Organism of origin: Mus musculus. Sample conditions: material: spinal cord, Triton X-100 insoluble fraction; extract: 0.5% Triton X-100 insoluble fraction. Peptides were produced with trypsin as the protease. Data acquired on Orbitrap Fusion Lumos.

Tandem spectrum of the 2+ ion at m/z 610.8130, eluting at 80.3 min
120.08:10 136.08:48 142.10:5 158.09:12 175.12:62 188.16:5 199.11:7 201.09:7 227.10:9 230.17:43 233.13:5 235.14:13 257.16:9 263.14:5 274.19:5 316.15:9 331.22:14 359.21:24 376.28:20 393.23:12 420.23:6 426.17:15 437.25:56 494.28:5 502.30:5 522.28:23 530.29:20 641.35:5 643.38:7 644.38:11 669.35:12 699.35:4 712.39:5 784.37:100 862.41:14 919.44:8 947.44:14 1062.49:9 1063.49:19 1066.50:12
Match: (tmt)-EYFDYVR (confidence 99%)
PTMs: a TMT 6/10/11-plex tag on the N-terminus
Elemental formula: C55[13C]4H82N11[15N]O16
Error: +3.1 ppm
Explained intensity: 75%
Backbone bonds with an ion: 6 of 6
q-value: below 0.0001
Source protein: Phytanoyl-CoA hydroxylase-interacting protein-like (Phyhipl, Q8BGT8)
Observed mass: 1219.611 Da
Residues whose order the peaks leave open: none
Explained peaks: imm. F (120.08) | imm. Y (136.08) | y1-17 (158.09) | y1 (175.12) | cleaved tag (230.17) | int YV-28 (235.14) | y2-17 (257.16) | int YV (263.14) | y2 (274.19) | a1 (331.22) | b1 (359.21) | y3-17 (420.23) | int YFD (426.17) | y3 (437.25) | a2 (494.28) | b2 (522.28) | a3 (641.35) | b3 (669.35) | y5 (699.35) | b4 (784.37) | y6 (862.41) | a5 (919.44) | b5 (947.44)